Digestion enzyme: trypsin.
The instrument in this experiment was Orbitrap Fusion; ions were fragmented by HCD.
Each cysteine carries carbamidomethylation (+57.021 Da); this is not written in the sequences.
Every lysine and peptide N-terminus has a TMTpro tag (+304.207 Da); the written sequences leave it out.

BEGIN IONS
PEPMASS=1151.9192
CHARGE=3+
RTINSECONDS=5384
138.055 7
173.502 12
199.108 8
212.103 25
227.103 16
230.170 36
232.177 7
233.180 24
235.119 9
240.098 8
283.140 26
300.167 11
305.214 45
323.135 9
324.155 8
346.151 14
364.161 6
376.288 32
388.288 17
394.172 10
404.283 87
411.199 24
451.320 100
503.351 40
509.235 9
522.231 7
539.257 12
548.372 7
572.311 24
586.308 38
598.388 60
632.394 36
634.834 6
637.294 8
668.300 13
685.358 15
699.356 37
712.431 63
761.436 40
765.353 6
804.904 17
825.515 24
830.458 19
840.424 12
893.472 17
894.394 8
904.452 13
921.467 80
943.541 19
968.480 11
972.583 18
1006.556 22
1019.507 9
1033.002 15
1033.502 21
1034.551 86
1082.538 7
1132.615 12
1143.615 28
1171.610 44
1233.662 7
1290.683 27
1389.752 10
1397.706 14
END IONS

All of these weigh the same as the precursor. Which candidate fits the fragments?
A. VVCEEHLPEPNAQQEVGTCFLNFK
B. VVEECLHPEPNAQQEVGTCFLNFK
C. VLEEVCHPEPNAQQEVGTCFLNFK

It is B, VVEECLHPEPNAQQEVGTCFLNFK. Per candidate, the matched b and y ions number 23 for A, 26 for B and 22 for C.

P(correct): 0.99
Assignments: 451.32: y1, 598.39: y2, 712.43: y3, 825.52: y4, 972.58: y5, 1132.62: y6, 1233.66: y7, 1290.68: y8, 1389.75: y9, 404.28: b1, 503.35: b2, 632.39: b3, 761.44: b4, 921.47: b5, 1034.55: b6, 1171.61: b7, 586.31: b7++, 634.83: b8++, 1397.71: b9, 699.36: b9++, 804.90: b11++, 840.42: b12++, 904.45: b13++, 968.48: b14++, 1033.00: b15++, 1082.54: b16++, 376.29: a1, 893.47: a5, 1006.56: a6, 1143.62: a7, 199.11: int. PE-CO, 212.10: int. PN, 227.10: int. PE, 235.12: int. HP, 283.14: int. PNA, 324.16: int. PEP, 346.15: int. HPE-H2O, 364.16: int. HPE, 411.20: int. PNAQ, 509.24: int. PEPNA, 539.26: int. PNAQQ, 637.29: int. PEPNAQ, 668.30: int. PNAQQE, 305.21: cleaved tag, 1033.50: b15++ isotope